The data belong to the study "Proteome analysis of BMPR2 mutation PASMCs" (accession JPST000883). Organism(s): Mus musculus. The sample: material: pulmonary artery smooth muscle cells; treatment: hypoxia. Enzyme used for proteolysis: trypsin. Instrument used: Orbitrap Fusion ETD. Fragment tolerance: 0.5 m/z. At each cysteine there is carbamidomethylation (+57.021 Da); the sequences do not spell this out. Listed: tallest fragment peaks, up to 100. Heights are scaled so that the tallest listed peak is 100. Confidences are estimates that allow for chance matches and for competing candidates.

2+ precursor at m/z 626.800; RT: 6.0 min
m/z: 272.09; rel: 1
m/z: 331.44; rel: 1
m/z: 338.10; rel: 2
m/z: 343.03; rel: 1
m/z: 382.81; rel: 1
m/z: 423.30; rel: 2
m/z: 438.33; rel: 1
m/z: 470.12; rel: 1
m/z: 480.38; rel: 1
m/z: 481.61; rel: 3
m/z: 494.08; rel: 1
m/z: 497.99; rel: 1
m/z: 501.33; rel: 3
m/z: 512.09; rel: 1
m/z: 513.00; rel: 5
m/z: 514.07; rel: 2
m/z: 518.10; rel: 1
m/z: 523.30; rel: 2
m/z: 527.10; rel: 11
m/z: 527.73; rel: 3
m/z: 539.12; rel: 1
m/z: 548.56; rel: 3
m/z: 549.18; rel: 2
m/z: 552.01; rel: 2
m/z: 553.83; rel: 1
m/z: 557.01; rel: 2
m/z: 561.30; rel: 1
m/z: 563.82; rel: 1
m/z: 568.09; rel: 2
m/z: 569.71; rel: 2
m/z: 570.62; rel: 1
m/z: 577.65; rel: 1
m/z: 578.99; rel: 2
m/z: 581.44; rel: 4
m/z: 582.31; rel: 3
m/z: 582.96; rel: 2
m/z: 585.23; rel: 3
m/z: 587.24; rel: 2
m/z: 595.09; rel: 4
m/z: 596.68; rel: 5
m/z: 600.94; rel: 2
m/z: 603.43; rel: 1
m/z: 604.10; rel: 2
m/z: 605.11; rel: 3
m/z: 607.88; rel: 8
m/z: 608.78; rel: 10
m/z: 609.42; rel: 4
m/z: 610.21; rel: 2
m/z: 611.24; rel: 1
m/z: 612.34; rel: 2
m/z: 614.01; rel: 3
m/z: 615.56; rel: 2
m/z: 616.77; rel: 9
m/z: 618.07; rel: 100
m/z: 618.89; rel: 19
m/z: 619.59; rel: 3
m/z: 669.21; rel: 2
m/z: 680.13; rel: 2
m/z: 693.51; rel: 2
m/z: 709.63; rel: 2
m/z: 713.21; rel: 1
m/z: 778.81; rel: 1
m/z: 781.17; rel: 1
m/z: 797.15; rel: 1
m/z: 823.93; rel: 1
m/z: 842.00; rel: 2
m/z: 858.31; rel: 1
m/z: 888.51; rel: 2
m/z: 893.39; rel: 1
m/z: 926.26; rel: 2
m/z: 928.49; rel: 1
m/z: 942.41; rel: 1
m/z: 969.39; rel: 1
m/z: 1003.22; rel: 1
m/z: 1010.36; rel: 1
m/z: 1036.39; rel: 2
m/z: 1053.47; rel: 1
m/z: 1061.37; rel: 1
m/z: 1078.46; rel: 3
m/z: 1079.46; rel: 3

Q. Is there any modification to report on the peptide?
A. No, nothing to report.

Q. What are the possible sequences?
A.
1. QAKQESNEYR	firm

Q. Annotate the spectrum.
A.
618.07,p-H2O^2
527.10,y8^2
1078.46,b9
585.23,b5
1079.46,b9 isotope
338.10,y2

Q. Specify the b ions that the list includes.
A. b5 and b9.

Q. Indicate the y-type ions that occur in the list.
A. y2 and y8.

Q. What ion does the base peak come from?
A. m/z 618.07 represents p-H2O^2, namely the whole peptide after loss of water.